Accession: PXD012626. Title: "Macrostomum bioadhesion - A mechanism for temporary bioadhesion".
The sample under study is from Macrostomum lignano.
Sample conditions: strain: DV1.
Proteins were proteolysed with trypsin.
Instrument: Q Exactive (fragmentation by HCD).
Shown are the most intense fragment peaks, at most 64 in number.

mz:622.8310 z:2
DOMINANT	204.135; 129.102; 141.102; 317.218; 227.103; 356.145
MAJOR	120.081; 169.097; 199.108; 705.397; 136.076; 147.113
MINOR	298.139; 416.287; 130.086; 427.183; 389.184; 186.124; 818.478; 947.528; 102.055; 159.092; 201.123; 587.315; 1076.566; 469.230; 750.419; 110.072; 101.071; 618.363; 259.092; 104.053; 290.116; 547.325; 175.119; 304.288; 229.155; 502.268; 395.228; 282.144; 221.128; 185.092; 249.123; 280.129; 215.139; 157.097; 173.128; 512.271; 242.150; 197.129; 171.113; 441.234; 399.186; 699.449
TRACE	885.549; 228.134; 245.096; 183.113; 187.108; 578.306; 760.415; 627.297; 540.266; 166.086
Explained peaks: 102.055 is Imm-E | 104.053 is Imm-M | 129.102 is y1-H2O | 130.086 is y1-NH3 | 141.102 is a2 | 147.113 is y1 | 169.097 is b2 | 171.113 is internal LG | 173.128 is internal IS-CO | 183.113 is internal IS-H2O | 186.124 is y2-H2O | 187.108 is y2-NH3 | 199.108 is internal PE-CO | 201.123 is internal IS | 204.135 is y2 | 227.103 is internal PE | 259.092 is internal EE | 280.129 is b3-H2O | 290.116 is internal SAM | 298.139 is b3 | 317.218 is y3 | 356.145 is internal PEE | 389.184 is internal SAMV | 399.186 is a4 | 416.287 is y4 | 427.183 is b4 | 469.230 is internal PEEI | 512.271 is a5 | 540.266 is b5 | 547.325 is y5 | 578.306 is y11-H2O²⁺ | 587.315 is y11²⁺ | 618.363 is y6 | 627.297 is b6 | 705.397 is y7 | 818.478 is y8 | 947.528 is y9 | 1076.566 is y10
Call: APEEISAMVLGK (confidence 0.99)
Modifications: none
Monoisotopic mass: 1243.6482 Da
Precursor mass error: -0.6 ppm
Intensity explained: 74%
Backbone bonds with an ion: 11 of 11
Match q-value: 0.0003
Precursor neutral mass: 1243.647 Da